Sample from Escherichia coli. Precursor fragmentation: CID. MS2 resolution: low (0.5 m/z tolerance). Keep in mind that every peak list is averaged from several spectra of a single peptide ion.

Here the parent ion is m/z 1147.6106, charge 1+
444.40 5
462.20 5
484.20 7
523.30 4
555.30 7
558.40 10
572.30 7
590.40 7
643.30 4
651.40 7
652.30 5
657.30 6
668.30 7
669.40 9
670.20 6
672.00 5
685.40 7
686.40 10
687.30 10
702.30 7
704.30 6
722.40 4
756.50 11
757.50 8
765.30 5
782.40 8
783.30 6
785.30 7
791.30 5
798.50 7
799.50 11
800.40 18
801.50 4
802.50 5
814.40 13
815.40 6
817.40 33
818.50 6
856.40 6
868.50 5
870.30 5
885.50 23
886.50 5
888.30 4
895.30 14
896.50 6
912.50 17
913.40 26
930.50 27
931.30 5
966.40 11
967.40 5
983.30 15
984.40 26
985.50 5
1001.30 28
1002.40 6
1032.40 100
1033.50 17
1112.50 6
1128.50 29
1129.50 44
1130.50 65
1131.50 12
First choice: DFAGAQNLLAK
Conf.: 0.99
Modified residues: none
Calculated monoisotopic mass: 1146.6033 Da
Explained intensity: 55%
Peak identities: 558.40 (y5), 669.40 (y6-NH3), 686.40 (y6 or b7-H2O), 799.50 (b8-H2O), 814.40 (y8), 815.40 (y8 isotope), 817.40 (b8), 818.50 (b8 isotope), 885.50 (y9), 886.50 (y9 isotope), 912.50 (b9-H2O), 930.50 (b9), 983.30 (b10-H2O), 1001.30 (b10), 1002.40 (b10 isotope), 1032.40 (y10), 1033.50 (y10 isotope), 1129.50 (p-H2O), 1130.50 (p-NH3)